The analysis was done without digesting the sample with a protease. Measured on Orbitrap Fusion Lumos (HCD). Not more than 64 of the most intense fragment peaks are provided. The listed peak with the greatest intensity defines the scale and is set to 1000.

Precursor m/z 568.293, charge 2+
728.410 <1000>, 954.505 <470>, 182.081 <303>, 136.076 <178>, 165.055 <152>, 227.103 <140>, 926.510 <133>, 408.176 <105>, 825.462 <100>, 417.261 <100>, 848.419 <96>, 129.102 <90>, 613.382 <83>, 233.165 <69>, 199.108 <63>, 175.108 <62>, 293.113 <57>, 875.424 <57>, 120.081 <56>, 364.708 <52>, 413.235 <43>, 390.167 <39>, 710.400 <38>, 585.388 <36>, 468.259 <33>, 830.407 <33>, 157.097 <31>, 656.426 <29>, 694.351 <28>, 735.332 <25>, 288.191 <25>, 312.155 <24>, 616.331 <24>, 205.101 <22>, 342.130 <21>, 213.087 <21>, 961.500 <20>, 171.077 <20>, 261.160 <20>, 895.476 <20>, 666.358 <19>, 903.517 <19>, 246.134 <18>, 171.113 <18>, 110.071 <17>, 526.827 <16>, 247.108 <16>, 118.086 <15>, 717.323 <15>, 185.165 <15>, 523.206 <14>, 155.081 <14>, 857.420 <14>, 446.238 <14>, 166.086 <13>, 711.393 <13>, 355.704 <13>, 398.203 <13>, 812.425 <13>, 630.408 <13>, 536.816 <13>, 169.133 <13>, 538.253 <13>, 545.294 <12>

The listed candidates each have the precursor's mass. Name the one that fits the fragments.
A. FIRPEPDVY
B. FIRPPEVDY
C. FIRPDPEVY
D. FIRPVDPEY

(D)
Looking at matched b and y ions, we get 5 for A, 5 for B, 5 for C and 12 for D.

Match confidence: firm
Fragment assignments:
F immonium: 120.081
Y immonium: 136.076
y1+: 182.081
int(PE-CO): 199.108
int(DP): 213.087
int(PE): 227.103
a2+: 233.165
b2+: 261.160
y2-H2O+: 293.113
int(PVD): 312.155
int(DPE): 342.130
b6-H2O++: 355.704
b6++: 364.708
y3-H2O+: 390.167
y3+: 408.176
b7++: 413.235
b3+: 417.261
int(RPVD): 468.259
y4+: 523.206
int(PVDPE): 538.253
a5+: 585.388
b5+: 613.382
b6-H2O+: 710.400
b6+: 728.410
b7+: 825.462
y7-H2O+: 857.420
y7+: 875.424
a8+: 926.510
b8+: 954.505